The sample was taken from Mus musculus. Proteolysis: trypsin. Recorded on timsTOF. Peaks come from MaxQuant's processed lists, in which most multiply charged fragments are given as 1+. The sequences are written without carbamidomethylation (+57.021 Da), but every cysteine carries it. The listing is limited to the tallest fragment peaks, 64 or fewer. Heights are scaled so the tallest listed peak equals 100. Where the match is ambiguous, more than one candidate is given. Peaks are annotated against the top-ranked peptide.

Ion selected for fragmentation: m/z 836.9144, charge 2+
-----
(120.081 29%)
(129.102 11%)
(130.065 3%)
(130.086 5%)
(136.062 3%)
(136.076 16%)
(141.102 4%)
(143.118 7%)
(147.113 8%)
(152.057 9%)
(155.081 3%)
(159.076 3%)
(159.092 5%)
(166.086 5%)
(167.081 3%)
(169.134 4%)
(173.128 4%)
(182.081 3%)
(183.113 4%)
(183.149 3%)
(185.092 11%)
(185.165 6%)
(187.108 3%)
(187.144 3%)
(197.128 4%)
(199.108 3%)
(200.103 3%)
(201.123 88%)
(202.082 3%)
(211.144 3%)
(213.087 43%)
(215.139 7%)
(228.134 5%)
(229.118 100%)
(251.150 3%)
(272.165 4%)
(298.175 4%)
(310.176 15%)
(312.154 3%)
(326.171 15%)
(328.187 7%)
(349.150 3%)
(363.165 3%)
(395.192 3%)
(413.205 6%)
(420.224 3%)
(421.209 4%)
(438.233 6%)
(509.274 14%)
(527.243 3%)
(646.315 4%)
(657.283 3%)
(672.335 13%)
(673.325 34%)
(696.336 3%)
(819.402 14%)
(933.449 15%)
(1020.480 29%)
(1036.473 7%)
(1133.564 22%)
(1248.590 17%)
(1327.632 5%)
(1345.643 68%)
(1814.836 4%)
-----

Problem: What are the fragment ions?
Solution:
  120.081 Imm-F
  129.102 y1-H2O
  130.086 y1-NH3
  136.076 Imm-Y
  147.113 y1
  169.134 internal-VP-CO
  185.092 internal-PD-CO
  197.128 internal-VP
  200.103 internal-AQ
  201.123 a2
  202.082 internal-SN
  213.087 internal-PD
  229.118 b2
  310.176 y2
  312.154 internal-VPD
  326.171 internal-PDL
  328.187 b3
  349.150 internal-SNF
  363.165 internal-YAQ
  413.205 internal-PDLS
  420.224 y3-H2O
  421.209 y3-NH3
  438.233 y3
  509.274 y4
  527.243 internal-PDLSN
  672.335 y5
  673.325 y11^2+
  819.402 y6
  933.449 y7
  1020.480 y8
  1133.564 y9
  1248.590 y10
  1327.632 y11-H2O
  1345.643 y11

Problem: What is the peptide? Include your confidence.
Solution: DLVPDLSNFYAQYK (prob. 99%)

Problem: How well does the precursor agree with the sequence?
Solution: Calculation gives m/z 836.9145, hence an error of -0.1 ppm.

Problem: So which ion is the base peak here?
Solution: The ion b2 accounts for m/z 229.118: the first 2 residues (DL), charge 1+.

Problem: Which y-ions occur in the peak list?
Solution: y1, y2, y3, y4, y5, y6, y7, y8, y9, y10 and y11.